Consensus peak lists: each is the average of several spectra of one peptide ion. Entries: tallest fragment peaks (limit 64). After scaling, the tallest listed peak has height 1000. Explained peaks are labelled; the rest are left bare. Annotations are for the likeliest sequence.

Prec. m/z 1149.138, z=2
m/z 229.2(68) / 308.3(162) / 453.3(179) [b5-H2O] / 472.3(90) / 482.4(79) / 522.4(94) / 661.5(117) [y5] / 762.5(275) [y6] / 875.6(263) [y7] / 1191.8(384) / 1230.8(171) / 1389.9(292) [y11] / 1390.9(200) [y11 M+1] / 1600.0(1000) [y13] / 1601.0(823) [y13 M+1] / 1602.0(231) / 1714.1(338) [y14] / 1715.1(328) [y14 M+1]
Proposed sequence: QTIAGLNPLC[Carbamidomethyl]IQLLTEFPIR
Estimated probability: 90%
Alternatives: -
Formula: C104H173N27O29S | Monoisotopic mass: 2296.2613 Da | Matched intensity: 75% | Order not fixed by the main ion series: Q1-L6, P8-L9, C10-L13, E16-R20

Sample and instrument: Sample source (organism): Zea mays. Frag. method: HCD. Fragment m/z values are accurate only to about 0.5.